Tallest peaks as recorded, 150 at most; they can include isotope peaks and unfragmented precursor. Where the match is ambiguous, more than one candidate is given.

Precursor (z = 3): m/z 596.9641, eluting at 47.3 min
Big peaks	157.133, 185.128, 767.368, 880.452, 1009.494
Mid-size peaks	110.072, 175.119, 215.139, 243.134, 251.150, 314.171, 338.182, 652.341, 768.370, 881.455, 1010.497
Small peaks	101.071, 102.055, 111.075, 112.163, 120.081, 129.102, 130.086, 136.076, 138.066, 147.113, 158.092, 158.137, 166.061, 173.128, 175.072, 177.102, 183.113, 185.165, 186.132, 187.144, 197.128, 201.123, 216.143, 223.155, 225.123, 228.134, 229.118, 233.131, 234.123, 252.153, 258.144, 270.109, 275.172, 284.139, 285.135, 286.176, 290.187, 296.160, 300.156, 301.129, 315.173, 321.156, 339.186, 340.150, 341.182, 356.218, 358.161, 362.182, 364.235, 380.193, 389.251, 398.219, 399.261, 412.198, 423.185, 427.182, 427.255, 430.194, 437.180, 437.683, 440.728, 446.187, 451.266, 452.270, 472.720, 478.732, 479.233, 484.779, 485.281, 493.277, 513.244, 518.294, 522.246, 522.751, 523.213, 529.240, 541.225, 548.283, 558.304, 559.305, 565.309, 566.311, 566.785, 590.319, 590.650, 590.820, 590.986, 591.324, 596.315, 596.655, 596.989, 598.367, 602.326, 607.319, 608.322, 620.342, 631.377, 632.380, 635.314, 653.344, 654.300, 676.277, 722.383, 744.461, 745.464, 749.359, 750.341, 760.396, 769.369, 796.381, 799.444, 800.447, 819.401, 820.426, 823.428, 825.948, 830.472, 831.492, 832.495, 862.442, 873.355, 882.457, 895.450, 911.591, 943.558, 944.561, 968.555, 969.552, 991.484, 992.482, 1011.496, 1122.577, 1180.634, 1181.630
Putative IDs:
1. HYLDM[Oxidation]NTVLQPWQK [90%]
Modified residues: oxidation on M5
Chemical formula: C81H121N21O23S
Mass error: +2.2 ppm
Share of listed intensity explained: 7%
Cleavages seen: 8 of 13
Source protein: E3 ubiquitin-protein ligase RNF213 (Rnf213, E9Q555)
Measured neutral mass: 1787.870 Da
Order not fixed by the main ion series: H1-Y2, L3-D4, N6-T7, L9-Q10, P11-W12
Explained peaks: 101.071 imm. Q, 110.072 imm. H, 111.075 imm. H isotope, 129.102 y1-H2O, 130.086 y1-NH3, 136.076 imm. Y, 147.113 y1, 258.144 y2-NH3, 275.172 y2, 301.129 b2, 437.180 b7-H2O++, 437.683 b7-H2O++ isotope, 446.187 b7++, 529.240 b4, 558.304 y4, 559.305 y4 isotope, 676.277 b5, 799.444 y6, 800.447 y6 isotope, 873.355 b7-H2O
Looks chimeric with: HLEINPDHSIIETLR, 3+, precursor 596.32. Ions: 175.119 y1, 251.150 b2, 380.193 b3, 389.251 y3, 493.277 b4, 518.294 y4, 607.319 b5, 631.377 y5, 744.461 y6, 819.401 b7, 831.492 y7, 968.555 y8, 1180.634 y10

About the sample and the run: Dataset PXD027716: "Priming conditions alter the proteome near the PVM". The sample comes from Mus musculus. Conditions of this sample: strain: T. gondii ME49 expressing GFP and luciferase; material: bone marrow-derived dendritic cells; treatment: Toxoplasma gondii infection; time: 2 h post-infection. Proteins were subjected to digestion with trypsin. The instrument was Q Exactive HF, and the fragmentation method was HCD.